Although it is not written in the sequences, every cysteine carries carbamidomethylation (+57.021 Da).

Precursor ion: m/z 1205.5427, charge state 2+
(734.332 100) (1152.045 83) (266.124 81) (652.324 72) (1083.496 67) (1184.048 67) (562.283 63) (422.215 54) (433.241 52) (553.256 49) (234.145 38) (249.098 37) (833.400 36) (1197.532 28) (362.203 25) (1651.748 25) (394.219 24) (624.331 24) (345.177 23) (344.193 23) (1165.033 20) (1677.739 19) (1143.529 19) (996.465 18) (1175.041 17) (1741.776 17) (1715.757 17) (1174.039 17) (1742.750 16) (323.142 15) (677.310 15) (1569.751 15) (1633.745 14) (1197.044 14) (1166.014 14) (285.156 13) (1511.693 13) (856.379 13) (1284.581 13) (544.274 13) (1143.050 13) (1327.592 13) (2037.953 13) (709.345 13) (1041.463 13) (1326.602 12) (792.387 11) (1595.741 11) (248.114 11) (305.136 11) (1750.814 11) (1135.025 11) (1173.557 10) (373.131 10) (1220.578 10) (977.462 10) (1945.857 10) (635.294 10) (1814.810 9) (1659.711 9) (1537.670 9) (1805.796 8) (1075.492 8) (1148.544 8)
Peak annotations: 234.145 y(2) +SK, 362.203 y(3) +Q, 433.241 y(4) +A, 562.283 y(5) +E, 677.310 y(6) +D, 734.332 y(7) +G, 833.400 y(8) +V, 996.465 y(9) +Y, 1083.496 y(10) +S, 266.124 b(2) +HQ, 422.215 b(4) +GV, 553.256 b(5) +M, 652.324 b(6) +V, 709.345 b(7) +G, 856.379 b(8) +M(ox), 1041.463 b(10) +GQ, 1327.592 b(12) +K(carb)D, 344.193 y(3)-H2O, 345.177 y(3)-NH3, 544.274 y(5)-H2O, 1537.670 y(14)-NH3, 248.114 b(2)-H2O, 249.098 b(2)-NH3, 305.136 b(3)-H2O, 635.294 b(6)-NH3, 792.387 b(8)-CH4SO, 977.462 b(10)-CH4SO, 1715.757 b(16)-H2O, 394.219 a(4), 624.331 a(6), 285.156 internal-QGV
Peptide: HQGVMVGM(ox)GQK(carb)DSYVGDEAQSK
ID confidence: fairly high
Molecular formula: C98H156N30O37S2; Intensity explained: 62%; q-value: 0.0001; Residues whose order the peaks leave open: H1-Q2, G3-V4, G9-Q10, K11-D12, S21-K22

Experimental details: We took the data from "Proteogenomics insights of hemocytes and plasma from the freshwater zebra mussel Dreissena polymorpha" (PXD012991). The biological source of the sample is Dreissena polymorpha. Enzymatic digestion was performed using trypsin. The instrument in this experiment was Q Exactive.